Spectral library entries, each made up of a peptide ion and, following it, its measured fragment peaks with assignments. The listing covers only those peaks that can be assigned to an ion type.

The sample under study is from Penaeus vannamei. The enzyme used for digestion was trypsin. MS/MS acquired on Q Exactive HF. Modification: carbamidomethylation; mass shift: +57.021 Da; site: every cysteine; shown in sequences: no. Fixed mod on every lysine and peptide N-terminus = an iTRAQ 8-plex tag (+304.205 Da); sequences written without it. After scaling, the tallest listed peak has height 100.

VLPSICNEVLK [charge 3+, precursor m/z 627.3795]
102.055	18	immonium E
133.043	22	immonium C(cam)
244.091	11	int NE
275.080	11	int CN
305.208	26	whole tag
404.122	15	int CNE
404.277	71	b1
451.314	100	y1
517.361	77	b2
564.398	65	y2
663.467	20	y3
683.438	17	b4-H2O
701.291	9	int PSICNE
701.447	21	b4
814.533	17	b5
974.552	9	b6
1088.608	9	b7
1217.653	11	b8
Confidence in the match: 0.99

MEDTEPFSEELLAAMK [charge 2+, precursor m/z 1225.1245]
305.211	27	whole tag
408.257	11	a1
436.252	53	b1
451.316	69	y1
565.294	33	b2
582.358	41	y2
590.247	16	int PFSEE
653.394	39	y3
680.321	77	b3
703.331	9	int PFSEEL
724.431	34	y4
763.361	8	b4-H2O
781.369	21	b4
837.519	15	y5
882.416	18	a5
892.402	11	b5-H2O
910.412	100	b5
950.608	9	y6
1154.535	16	b7
1499.648	16	b10
1539.842	20	y11
1612.729	12	b11
1725.824	9	b12
1796.876	8	b13
Confidence in the match: 0.99

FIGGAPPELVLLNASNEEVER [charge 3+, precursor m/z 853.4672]
175.119	21	y1
195.112	6	int PP
213.159	5	int LV
227.102	5	int PE
304.161	7	y2
324.155	45	int PPE
403.229	8	y3
437.239	21	int PPEL
452.276	13	b1
532.272	9	y4
536.307	7	int PPELV
565.362	10	b2
679.407	12	b4
722.447	10	a5
750.442	100	b5
775.356	8	y6
847.496	5	b6
862.389	28	y7
933.427	19	y8
1030.444	9	y9-NH3
1047.469	45	y9
1073.590	49	b8
1143.533	6	y10-NH3
1160.554	23	y10
1186.674	21	b9
1273.637	13	y11
1285.742	7	b10
Confidence in the match: 0.99